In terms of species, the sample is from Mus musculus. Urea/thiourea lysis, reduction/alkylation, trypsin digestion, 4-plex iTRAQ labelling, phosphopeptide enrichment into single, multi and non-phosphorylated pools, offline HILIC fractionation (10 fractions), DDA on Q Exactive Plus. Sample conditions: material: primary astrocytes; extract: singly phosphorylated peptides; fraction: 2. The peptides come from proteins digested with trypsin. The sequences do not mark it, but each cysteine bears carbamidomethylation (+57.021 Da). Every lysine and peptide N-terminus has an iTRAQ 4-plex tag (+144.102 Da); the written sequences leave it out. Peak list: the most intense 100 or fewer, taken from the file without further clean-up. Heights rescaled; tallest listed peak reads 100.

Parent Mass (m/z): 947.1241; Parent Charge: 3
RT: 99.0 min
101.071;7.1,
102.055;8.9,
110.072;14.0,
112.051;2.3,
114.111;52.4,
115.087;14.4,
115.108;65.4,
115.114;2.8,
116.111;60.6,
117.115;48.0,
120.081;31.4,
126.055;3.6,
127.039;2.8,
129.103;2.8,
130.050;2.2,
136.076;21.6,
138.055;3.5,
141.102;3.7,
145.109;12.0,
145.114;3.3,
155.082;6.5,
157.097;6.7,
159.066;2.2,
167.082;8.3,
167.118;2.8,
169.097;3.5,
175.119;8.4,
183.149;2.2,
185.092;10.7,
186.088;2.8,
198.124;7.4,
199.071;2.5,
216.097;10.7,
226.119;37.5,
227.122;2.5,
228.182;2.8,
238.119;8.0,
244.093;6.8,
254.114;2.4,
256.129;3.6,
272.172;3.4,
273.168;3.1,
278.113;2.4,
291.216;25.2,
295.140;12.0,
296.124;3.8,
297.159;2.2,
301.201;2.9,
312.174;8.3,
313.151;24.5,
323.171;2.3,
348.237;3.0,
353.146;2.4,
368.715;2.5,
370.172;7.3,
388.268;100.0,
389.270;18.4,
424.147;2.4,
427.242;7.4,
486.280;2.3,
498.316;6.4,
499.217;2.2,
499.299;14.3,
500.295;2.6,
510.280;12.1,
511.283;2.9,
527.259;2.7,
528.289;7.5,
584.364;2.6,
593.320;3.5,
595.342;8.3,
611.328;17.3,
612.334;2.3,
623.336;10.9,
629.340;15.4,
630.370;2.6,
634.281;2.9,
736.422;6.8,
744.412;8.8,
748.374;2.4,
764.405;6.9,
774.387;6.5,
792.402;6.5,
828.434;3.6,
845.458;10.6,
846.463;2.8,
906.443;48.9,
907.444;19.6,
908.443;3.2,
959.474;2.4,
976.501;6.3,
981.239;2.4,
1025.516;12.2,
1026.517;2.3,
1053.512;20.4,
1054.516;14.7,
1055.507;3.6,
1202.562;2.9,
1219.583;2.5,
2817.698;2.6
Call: AGPGTTYNFPQSPSANEMTNNQPK (confident)
Elemental formula: C116[13C]6H187N33[15N]2O41S; Monoisotopic mass: 2838.3486 Da; Share of listed intensity explained: 85%; Bonds covered: 14 of 23; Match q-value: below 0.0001; Protein match: Melanoma-associated antigen D1 (Maged1, Q9QYH6); Position in protein: 155-178; Protein's organism: Mus musculus; Measured neutral mass: 2838.350 Da; Residues the ladder does not order: A1-G2, P3-G4, P10-A15, N16-E17, N21-Q22
Fragment matches: 291.22 y1; 388.27 y2; 630.37 y4; 744.41 y5; 845.46 y6; 976.50 y7; 1219.58 y9; 273.17 b2; 427.24 b4; 528.29 b5; 629.34 b6; 792.40 b7; 906.44 b8; 1053.51 b9; 498.32 y3-H2O; 499.30 y3-NH3; 828.43 y6-NH3; 959.47 y7-NH3; 1202.56 y9-NH3; 510.28 b5-H2O; 611.33 b6-H2O; 774.39 b7-H2O; 500.30 a5; 764.41 a7; 1025.52 a9; 155.08 internal GP; 157.10 internal SP-CO; 167.08 internal SP-H2O; 185.09 internal SP; 186.09 internal AN; 198.12 internal PQ-CO; 216.10 internal QS; 226.12 internal PQ; 238.12 internal PGT-H2O; 244.09 internal NE; 256.13 internal PGT; 278.11 internal YN; 295.14 internal PQS-H2O; 313.15 internal PQS; 370.17 internal PSAN; 499.22 internal PSANE; 634.28 internal PGTTYN; 101.07 imm Q; 102.06 imm E; 120.08 imm F; 136.08 imm Y; 145.11 intact tag; 114.11 reporter ion; 115.11 reporter ion; 115.11 reporter ion; 116.11 reporter ion; 117.12 reporter ion; 227.12 internal PQ+i; 389.27 y2+i; 511.28 b5-H2O+i; 612.33 b6-H2O+i; 846.46 y6+i; 907.44 b8+i; 908.44 b8+2i; 1026.52 a9+i; 1054.52 b9+i